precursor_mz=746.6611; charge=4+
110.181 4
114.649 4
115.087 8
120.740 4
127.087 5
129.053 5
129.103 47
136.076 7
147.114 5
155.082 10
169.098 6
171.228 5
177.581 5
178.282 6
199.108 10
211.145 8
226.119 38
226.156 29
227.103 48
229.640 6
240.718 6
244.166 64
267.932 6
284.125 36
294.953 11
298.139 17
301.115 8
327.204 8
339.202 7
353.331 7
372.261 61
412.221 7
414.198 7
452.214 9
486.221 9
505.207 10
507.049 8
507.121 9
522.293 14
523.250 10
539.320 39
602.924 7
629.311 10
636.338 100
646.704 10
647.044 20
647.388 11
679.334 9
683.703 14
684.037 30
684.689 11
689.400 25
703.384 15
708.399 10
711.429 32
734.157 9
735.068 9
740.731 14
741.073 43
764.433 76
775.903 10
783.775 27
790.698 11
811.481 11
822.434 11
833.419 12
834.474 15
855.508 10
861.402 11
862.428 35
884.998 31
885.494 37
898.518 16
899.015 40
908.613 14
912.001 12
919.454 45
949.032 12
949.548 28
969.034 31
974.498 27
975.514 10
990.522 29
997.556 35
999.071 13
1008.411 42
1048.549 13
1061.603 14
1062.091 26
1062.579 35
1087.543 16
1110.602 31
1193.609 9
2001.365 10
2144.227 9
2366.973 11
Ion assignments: y1 +K = 147.11 | y2 +P = 244.17 | y11^2 = 647.39 | y15^2 = 834.47 | y16^2 +T = 885.00 | y18^2 +PA = 969.03 | y19^2 +G = 997.56 | y20^2 +E = 1062.09 | y21^2 +P = 1110.60 | y21^3 = 740.73 | b5 = 539.32 | b7 +PQ = 764.43 | b9 +PE = 990.52 | b19^2 = 974.50 | y1-H2O = 129.10 | y2-H2O = 226.16 | y17-NH3^2 = 912.00 | b5-NH3 = 522.29 | int GPA = 226.12 | int PEG = 284.13 | int PEA = 298.14 | int LNV = 327.20 | int PQPE = 452.21 | int PEAPQ = 523.25 | y16^2+i = 885.49
Candidate peptides:
  KLPEAPQPEGPATSSSLQEQKPLNVIPK - 90%
Modifications: none
Elemental formula: C132H219N35O43
Precursor error: +4.3 ppm
Explained intensity: 38%
Bonds covered: 11 of 27
Organism: Homo sapiens
Observed mass: 2982.615 Da
Order not shown by the fragments: K1-A5, P6-Q7, P11-A12, S14-L17, Q18-E19, Q20-I26

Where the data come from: In terms of species, the sample is from Homo sapiens. Fragmented by HCD.